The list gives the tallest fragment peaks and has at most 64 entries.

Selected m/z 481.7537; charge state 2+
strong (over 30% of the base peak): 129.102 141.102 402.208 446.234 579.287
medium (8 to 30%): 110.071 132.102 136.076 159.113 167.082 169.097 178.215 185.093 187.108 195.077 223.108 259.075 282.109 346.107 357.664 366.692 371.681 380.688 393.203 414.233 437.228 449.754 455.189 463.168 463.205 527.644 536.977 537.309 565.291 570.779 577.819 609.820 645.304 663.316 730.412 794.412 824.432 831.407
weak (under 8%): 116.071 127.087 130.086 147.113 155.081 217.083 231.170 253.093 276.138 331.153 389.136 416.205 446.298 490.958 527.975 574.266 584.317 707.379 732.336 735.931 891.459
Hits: {"APSNM[+15.9949]KSVL": "99%"}
Monoisotopic mass: 961.4903 Da | Explained intensity: 34% | Protein match: Solute carrier family 15 member 1 (SLC15A1, P46059) | Protein's organism: Homo sapiens | Precursor neutral mass: 961.493 Da | Stretches of unproven order: N4-M5
Fragment annotation: 132.102 y1, 141.102 a2, 169.097 b2, 231.170 y2, 357.664 b7-H2O++, 414.233 y8-CH4SO++, 416.205 b8++, 437.228 y8-H2O++, 446.234 y8++, 446.298 y4, 449.754 p-CH4SO++, 574.266 int(PSNM[+15.9949]K), 645.304 b6, 707.379 y6, 730.412 y7-CH4SO, 732.336 b7, 794.412 y7, 831.407 b8, 891.459 y8

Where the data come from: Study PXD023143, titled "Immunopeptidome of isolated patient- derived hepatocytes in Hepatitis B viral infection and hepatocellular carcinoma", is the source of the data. Origin (species): Homo sapiens. Sample details: extract: HLA-I bound peptides (immunoprecipitation). Peptides analyzed as is, no protease digest. Instrument: Orbitrap Fusion Lumos, HCD.